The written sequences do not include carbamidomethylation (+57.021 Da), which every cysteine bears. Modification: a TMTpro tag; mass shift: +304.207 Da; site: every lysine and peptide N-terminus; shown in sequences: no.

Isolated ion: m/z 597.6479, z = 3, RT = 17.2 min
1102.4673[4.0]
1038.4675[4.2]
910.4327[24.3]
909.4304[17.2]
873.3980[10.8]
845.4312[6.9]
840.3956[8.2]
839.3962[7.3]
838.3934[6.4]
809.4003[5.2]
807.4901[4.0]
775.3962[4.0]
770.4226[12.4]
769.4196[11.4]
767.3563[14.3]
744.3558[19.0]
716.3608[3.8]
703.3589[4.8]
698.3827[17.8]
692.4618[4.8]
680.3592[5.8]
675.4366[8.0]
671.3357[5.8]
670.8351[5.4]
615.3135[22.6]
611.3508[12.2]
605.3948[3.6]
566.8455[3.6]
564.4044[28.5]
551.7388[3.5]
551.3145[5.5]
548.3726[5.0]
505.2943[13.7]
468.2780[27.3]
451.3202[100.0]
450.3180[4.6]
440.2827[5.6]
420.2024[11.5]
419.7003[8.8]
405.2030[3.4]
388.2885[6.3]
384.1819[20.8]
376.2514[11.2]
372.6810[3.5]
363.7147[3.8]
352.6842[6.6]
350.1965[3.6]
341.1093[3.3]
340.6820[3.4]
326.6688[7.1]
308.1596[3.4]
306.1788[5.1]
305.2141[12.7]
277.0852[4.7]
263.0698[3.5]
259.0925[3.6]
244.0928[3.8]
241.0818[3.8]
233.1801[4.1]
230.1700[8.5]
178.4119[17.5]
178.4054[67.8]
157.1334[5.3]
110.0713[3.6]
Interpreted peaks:
- 451.3202: y1+ +K
- 611.3508: y2+ +C
- 306.1788: y2++
- 698.3827: y3+ +S
- 769.4196: y4+ +A
- 376.2514: b1+ +A
- 505.2943: b2+ +E
- 767.3563: b4+ +M(ox)D
- 838.3934: b5+ +A
- 909.4304: b6+ +A
- 703.3589: b4-CH4SO+
- 845.4312: b6-CH4SO+
- 305.2141: tag ion
Likeliest peptide: AEM(ox)DAAIASCK, 99%
Calculated monoisotopic mass: 1789.9200 Da | Mass error: +1.1 ppm | Intensity explained: 34% | Protein: Methylmalonate-semialdehyde/malonate-semialdehyde dehydrogenase [acylating], mitochondrial (ALDH6A1, Q02252) | Position in protein: 77-87 | Protein's organism: Homo sapiens | Precursor neutral mass: 1789.922 Da | Residues whose order the peaks leave open: M3-D4

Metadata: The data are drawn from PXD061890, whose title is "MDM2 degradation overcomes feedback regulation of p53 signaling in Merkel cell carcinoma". The sample derives from Homo sapiens. The enzyme used for digestion was trypsin. Acquisition: HCD on Orbitrap Fusion Lumos.